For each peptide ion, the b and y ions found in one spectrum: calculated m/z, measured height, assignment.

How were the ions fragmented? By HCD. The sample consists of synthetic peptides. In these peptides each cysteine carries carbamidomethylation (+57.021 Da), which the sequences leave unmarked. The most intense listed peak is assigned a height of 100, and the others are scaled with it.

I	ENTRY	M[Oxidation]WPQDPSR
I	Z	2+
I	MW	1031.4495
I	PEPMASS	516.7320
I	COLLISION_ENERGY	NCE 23
#m/z;INTENSITY [%];label
334.122;35;b2
350.175;13;y6^2+
359.204;13;y3
443.214;2;y7^2+
474.231;3;y4
602.289;3;y5
674.260;4;b5
699.342;100;y6
885.421;2;y7

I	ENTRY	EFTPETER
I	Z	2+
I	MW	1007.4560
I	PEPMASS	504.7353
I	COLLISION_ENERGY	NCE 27
#m/z;INTENSITY [%];label
175.119;3;y1
277.118;15;b2
304.162;3;y2
316.156;97;y5^2+
366.680;24;y6^2+
378.166;5;b3
405.209;12;y3
534.252;9;y4
631.305;100;y5
732.352;25;y6

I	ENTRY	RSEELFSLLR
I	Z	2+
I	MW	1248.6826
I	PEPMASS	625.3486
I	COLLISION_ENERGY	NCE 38
#m/z;INTENSITY [%];label
175.119;100;y1
244.140;4;b2
288.203;8;y2
373.183;13;b3
381.693;2;b6^2+
401.287;4;y3
425.209;5;b7^2+
488.319;9;y4
502.226;18;b4
615.310;24;b5
635.388;13;y5
748.472;19;y6
762.378;14;b6
849.410;32;b7
877.514;15;y7
962.494;27;b8
1006.557;13;y8
1075.578;14;b9
1093.589;30;y9

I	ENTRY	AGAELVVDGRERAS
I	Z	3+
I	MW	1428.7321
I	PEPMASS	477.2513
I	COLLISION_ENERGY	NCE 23
#m/z;INTENSITY [%];label
129.066;22;b2
200.103;20;b3
329.146;16;b4
338.180;21;y6^2+
395.694;7;y7^2+
442.230;9;b5
445.228;33;y8^2+
494.762;81;y9^2+
541.298;3;b6
551.304;100;y10^2+
615.826;66;y11^2+
651.344;42;y12^2+
679.855;51;y13^2+

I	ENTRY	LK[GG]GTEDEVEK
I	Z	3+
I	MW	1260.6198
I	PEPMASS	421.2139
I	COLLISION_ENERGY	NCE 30
#m/z;INTENSITY [%];label
147.113;56;y1
276.155;73;y2
310.150;11;y5^2+
356.229;24;b2
375.224;73;y3
504.266;50;y4
514.298;22;b4
574.775;12;y9^2+
619.293;100;y5
643.341;19;b5
748.336;45;y6
758.368;8;b6
849.384;10;y7
887.411;15;b7
906.405;27;y8

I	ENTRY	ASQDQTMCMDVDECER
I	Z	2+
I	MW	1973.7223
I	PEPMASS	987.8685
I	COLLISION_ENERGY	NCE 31
#m/z;INTENSITY [%];label
159.076;3;b2
175.119;12;y1
287.135;3;b3
304.162;4;y2
402.162;25;b4
464.192;19;y3
530.221;9;b5
593.235;28;y4
631.268;14;b6
708.262;43;y5
762.309;8;b7
807.330;35;y6
922.339;50;b8
1053.380;41;b9
1213.428;100;y9
1344.469;63;y10
1445.516;56;y11
1573.575;5;y12
1688.602;13;y13

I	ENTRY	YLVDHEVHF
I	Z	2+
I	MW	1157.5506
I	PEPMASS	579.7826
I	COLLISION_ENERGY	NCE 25
#m/z;INTENSITY [%];label
166.086;16;y1
277.155;74;b2
303.145;29;y2
334.661;6;y5^2+
392.175;8;y6^2+
402.214;9;y3
441.709;66;y7^2+
491.250;9;b4
497.243;82;b8^2+
498.251;44;y8^2+
531.256;7;y4
628.309;6;b5
668.315;26;y5
757.352;16;b6
783.342;57;y6
856.420;33;b7
882.410;100;y7
993.479;9;b8